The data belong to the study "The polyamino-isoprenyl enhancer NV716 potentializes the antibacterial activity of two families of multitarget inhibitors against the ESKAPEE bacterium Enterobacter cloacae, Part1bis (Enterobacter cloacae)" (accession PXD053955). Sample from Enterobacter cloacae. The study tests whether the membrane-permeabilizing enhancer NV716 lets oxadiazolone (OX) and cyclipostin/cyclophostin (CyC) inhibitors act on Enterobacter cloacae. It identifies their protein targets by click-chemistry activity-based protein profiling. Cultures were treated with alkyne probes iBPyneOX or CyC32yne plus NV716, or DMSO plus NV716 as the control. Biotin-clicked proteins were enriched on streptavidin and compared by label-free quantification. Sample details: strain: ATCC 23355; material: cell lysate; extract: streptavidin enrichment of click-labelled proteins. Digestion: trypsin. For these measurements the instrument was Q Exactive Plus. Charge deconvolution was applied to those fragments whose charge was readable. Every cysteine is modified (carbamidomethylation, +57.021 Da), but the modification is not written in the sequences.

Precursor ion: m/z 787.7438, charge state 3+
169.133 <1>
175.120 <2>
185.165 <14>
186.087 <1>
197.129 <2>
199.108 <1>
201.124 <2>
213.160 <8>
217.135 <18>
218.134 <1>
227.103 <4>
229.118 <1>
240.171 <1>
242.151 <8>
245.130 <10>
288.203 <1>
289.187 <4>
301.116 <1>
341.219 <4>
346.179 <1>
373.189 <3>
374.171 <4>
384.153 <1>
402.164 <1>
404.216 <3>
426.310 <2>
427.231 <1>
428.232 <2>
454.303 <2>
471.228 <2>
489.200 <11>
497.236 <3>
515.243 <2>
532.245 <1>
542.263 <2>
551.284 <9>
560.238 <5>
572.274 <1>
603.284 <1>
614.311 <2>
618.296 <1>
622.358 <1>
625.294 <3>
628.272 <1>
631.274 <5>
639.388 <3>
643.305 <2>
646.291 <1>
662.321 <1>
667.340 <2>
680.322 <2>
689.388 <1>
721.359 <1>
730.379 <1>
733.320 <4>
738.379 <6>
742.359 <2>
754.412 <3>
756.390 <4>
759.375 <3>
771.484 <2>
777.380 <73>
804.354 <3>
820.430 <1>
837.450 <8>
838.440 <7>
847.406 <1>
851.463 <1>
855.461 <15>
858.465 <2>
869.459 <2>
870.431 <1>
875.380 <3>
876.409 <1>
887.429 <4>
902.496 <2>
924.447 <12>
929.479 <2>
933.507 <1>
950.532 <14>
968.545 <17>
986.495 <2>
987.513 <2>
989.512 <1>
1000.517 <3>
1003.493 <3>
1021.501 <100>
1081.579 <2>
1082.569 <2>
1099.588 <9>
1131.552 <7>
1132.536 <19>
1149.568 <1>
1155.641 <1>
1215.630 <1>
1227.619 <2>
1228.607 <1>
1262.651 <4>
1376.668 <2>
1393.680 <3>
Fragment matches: {"y3": 289.19, "y4": 404.22, "y5": 551.28, "y6": 680.32, "y7": 777.38, "y8": 924.45, "y9": 1021.50, "y10": 1149.57, "y11": 1262.65, "y12": 1393.68, "b2": 213.16, "b4": 341.22, "b5": 454.30, "b7": 639.39, "b8": 754.41, "b9": 855.46, "b10": 968.55, "b11": 1099.59, "y2-NH3": 201.12, "y6-H2O": 662.32, "y7-H2O": 759.38, "y9-H2O": 1003.49, "y10-H2O": 1131.55, "y10-NH3": 1132.54, "y12-NH3": 1376.67, "b7-NH3": 622.36, "b9-H2O": 837.45, "b9-NH3": 838.44, "b10-H2O": 950.53, "b11-H2O": 1081.58, "b11-NH3": 1082.57, "a2": 185.17, "a5": 426.31, "int(NA)": 186.09, "int(PE-CO)": 199.11, "int(PE)": 227.10, "int(LQ)": 242.15, "int(IM)": 245.13, "int(NAD)": 301.12, "int(TIM)": 346.18, "int(MLQ)": 373.19, "int(FPE)": 374.17, "int(NADT)": 402.16, "int(PFPE)": 471.23, "int(PEFD)": 489.20, "int(PEFDA)": 560.24, "int(PFPEF)": 618.30, "int(PEFDAA)": 631.27, "int(PFPEFD)": 733.32}
Putative peptide: VIAGINADTIMLQPFPEFDAAK
Chance of being right: 99%
Chemical formula: C108H169N25O32S
Explained intensity: 79%
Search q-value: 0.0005
Source protein: Valine--tRNA ligase (valS, A0A2T4XVF7)
Location: 767-788